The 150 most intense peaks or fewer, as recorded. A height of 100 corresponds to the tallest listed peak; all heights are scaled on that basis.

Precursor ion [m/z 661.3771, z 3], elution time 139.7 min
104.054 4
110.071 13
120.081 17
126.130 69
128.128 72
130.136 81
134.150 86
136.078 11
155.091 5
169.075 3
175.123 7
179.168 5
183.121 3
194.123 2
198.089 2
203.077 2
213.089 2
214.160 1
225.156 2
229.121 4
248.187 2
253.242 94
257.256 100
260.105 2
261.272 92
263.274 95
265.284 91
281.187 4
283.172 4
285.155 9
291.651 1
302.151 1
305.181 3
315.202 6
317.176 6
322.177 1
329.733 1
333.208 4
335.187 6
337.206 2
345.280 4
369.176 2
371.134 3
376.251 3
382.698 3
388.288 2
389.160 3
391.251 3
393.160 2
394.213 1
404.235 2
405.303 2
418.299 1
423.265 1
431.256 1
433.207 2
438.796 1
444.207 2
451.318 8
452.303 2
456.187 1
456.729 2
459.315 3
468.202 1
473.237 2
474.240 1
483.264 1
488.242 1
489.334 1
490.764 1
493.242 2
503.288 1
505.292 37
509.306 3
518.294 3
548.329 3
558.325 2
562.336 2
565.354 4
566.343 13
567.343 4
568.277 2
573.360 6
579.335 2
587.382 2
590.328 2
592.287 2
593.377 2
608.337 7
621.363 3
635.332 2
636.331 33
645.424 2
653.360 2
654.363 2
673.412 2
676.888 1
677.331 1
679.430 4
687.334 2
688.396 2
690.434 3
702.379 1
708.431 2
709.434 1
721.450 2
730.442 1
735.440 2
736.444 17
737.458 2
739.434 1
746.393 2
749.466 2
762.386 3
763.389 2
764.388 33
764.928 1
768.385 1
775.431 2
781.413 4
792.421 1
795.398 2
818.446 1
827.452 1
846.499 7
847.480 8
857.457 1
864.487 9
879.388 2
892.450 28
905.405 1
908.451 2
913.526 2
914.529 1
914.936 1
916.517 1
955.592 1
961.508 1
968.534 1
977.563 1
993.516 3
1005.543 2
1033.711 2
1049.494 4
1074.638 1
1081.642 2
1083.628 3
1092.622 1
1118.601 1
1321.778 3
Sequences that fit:
#1 [+304.2071]-AEMQQILQGLDK[+304.2071] (confident)
Modifications: a TMTpro tag on the N-terminus and a TMTpro tag on K12 | Precursor error: -3.5 ppm | Intensity explained: 40% | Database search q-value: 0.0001
Identified fragments:
m/z 104.054: Imm-M
m/z 126.130: reporter ion
m/z 128.128: reporter ion
m/z 130.136: reporter ion
m/z 134.150: reporter ion
m/z 376.251: b1
m/z 451.318: y1
m/z 505.292: b2
m/z 548.329: y2-H2O
m/z 566.343: y2
m/z 567.343: y2 M+1
m/z 608.337: a3
m/z 636.331: b3
m/z 679.430: y3
m/z 736.444: y4
m/z 764.388: b4
m/z 846.499: y5-H2O
m/z 847.480: y5-NH3
m/z 892.450: b5
m/z 1005.543: b6
m/z 1118.601: b7

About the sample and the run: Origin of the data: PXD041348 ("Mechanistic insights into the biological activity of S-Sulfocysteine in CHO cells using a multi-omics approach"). The sample was obtained from Cricetulus griseus. Experimental condition: run type: fraction series; strain: CHO-K1 GS; material: cells; extract: tryptic peptides, high pH reversed-phase fraction; fraction: fraction 3. Protease for the digest: trypsin. Mass spectrometer used: timsTOF Pro.